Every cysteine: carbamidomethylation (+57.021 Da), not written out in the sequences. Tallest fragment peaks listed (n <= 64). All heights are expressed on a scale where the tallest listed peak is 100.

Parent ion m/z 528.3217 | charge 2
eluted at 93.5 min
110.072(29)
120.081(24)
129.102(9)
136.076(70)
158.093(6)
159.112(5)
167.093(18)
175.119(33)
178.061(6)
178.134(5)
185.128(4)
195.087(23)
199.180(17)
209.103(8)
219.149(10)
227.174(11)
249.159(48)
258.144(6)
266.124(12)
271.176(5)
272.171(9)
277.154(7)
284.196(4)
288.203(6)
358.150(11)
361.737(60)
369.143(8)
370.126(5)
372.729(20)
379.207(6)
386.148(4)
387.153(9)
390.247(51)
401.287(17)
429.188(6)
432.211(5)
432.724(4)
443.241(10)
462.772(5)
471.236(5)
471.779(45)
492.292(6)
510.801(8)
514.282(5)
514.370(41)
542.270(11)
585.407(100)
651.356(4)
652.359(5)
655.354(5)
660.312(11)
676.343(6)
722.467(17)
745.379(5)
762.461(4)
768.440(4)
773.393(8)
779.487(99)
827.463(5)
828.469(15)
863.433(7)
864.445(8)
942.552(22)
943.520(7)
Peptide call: LYGHAILLR (confidence 99%)
Mods: none | Precursor mass error: +0.1 ppm | Cleavages seen: 8 of 8 | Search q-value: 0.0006 | Measured neutral mass: 1054.629 Da | Peptide ends: one end was not made by the enzyme | Order not shown by the fragments: none
Peak identities: 175.119: y1, 288.203: y2, 401.287: y3, 514.370: y4, 585.407: y5, 722.467: y6, 361.737: y6^2+, 779.487: y7, 390.247: y7^2+, 942.552: y8, 471.779: y8^2+, 277.154: b2, 471.236: b4, 542.270: b5, 655.354: b6, 768.440: b7, 158.093: y1-NH3, 271.176: y2-NH3, 762.461: y7-NH3, 249.159: a2, 443.241: a4, 167.093: internal GH-CO, 185.128: internal AI, 195.087: internal GH, 199.180: internal IL-CO, 209.103: internal HA, 227.174: internal IL, 266.124: internal GHA, 358.150: internal YGH, 379.207: internal GHAI, 429.188: internal YGHA, 110.072: H immonium, 136.076: Y immonium

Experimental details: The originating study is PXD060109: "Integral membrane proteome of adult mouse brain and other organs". Organism(s): Mus musculus. Recorded for this sample: genotype: wild type; material: skeletal muscle; extract: integral membrane fraction (carbonate-extracted); time: adult. Peptides were produced with trypsin as the protease.